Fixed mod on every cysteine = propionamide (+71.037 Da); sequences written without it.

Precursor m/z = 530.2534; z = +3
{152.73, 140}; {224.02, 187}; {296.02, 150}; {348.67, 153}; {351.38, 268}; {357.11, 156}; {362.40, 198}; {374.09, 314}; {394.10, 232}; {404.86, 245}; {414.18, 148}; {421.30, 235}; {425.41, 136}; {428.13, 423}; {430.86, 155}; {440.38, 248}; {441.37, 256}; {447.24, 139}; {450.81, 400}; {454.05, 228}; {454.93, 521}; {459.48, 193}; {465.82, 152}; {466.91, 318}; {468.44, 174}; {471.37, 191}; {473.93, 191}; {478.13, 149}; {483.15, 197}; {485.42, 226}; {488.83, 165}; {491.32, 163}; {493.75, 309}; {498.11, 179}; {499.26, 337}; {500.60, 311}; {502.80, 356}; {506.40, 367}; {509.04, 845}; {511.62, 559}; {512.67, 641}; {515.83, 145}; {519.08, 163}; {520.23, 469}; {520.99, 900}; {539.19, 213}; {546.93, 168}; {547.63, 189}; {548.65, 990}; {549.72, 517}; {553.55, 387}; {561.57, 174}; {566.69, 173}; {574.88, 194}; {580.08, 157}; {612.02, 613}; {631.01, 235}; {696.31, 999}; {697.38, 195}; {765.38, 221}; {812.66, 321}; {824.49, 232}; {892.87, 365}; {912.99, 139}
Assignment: AGTHGEPDKFGVAM(+15.99)R
Reliability: strong
Chemical formula: C67H105N21O22S | Share of listed intensity explained: 19% | Bond coverage: 5 of 14 | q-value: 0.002 | Taxon: Desulfovibrio falkowii
Peak labels: y6 (696.31) | b10^2 (520.99) | y11^2 (612.02) | b6 (553.55) | y7 (824.49) | b8 (765.38) | y6 13C (697.38) | y9^2 (519.08)

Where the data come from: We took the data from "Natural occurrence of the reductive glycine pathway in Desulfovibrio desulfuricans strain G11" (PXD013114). The sample was sourced from Desulfovibrio falkowii. The sample: strain: G11 (DSM 7057); material: cells; medium: heterotrophic (acetate/H2/CO2/sulphate); time: late exponential phase. The digest was prepared with trypsin. Fragmentation by CID; spectra measured on LTQ Orbitrap. Fragment m/z values are accurate only to about 0.5.